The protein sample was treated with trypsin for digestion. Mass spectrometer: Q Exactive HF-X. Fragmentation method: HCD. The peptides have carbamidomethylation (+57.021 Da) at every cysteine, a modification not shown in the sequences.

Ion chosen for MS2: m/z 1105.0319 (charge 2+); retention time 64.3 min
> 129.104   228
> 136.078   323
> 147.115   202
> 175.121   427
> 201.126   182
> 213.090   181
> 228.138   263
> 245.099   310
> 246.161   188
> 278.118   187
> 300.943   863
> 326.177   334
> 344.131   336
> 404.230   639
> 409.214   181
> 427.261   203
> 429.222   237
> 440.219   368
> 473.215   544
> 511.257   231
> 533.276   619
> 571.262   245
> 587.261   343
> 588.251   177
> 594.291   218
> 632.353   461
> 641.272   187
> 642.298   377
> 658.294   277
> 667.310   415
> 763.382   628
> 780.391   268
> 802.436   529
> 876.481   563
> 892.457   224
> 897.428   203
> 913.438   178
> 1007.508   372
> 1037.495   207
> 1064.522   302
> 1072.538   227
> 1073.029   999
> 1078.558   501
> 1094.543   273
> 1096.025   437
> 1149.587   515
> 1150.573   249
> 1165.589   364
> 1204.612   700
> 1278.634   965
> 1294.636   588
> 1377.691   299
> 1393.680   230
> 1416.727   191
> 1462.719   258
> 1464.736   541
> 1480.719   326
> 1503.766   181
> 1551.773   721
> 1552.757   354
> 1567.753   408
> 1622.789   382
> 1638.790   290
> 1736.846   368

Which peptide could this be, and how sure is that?
M[Oxidation]PDLNASSVEAAMLMVEGTAR 99%

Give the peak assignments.
175.121 y1
246.161 y2
404.230 y4
533.276 y5
632.353 y6
763.382 y7
876.481 y8
1007.508 y9
1078.558 y10
1149.587 y11
1278.634 y12
1377.691 y13
1464.736 y14
1551.773 y15
1622.789 y16
1736.846 y17
245.099 b2
473.215 b4
587.261 b5
658.294 b6
409.214 b4-CH4SO
594.291 b6-CH4SO
641.272 b6-NH3
1073.029 p-CH4SO++
1096.025 p-H2O++
326.177 internal PDL
440.219 internal PDLN
511.257 internal PDLNA

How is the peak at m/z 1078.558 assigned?
m/z 1078.558 represents y10, namely the last 10 residues (AMLMVEGTAR), charge 1+.

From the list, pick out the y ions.
y1, y2, y4, y5, y6, y7, y8, y9, y10, y11, y12, y13, y14, y15, y16 and y17.